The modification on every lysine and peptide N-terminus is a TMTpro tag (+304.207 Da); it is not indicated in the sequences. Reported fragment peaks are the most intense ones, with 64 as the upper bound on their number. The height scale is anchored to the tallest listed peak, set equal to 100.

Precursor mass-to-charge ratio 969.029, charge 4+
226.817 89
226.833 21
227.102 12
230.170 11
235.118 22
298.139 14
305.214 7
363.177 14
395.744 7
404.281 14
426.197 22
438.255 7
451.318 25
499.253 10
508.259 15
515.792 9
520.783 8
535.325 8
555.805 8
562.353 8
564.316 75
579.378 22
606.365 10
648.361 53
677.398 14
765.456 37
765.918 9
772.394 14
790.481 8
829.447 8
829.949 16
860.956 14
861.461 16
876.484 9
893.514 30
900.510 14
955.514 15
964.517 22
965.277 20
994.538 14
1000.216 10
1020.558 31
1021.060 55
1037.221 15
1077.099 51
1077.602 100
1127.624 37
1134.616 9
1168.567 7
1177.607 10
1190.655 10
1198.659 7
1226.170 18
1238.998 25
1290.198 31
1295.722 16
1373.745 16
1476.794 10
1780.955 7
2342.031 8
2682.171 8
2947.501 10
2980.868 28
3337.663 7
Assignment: VMAAIEEEPVRQPATLIPEAQPAPHQWQK (near certain)
Molecular formula: C162[13C]14H280N42[15N]4O49S; Theoretical neutral mass: 3872.0904 Da; Bonds covered: 17 of 28; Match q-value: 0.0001; Observed mass: 3872.087 Da
What each peak is: internal EP (227.10), internal PH (235.12), internal PEA (298.14), cleaved tag (305.21), internal PHQ (363.18), b1 (404.28), internal PEAQ (426.20), y1 (451.32), y5++ (515.79), b2 (535.33), y6-NH3++ (555.81), y2-NH3 (562.35), y6++ (564.32), y2 (579.38), b3 (606.37), y8++ (648.36), b4 (677.40), y3 (765.46), b5 (790.48), b12++ (829.45), b12++ isotope (829.95), y12++ (860.96), y12++ isotope (861.46), y4-NH3 (876.48), y4 (893.51), prec-H2O++++ (964.52), b16++ (1020.56), b16++ isotope (1021.06), b17++ (1077.10), b17++ isotope (1077.60), y6 (1127.62), b8 (1177.61), y7 (1198.66), y8 (1295.72)

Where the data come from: Proteolysis: trypsin. Mass spectrometer: Orbitrap Fusion Lumos.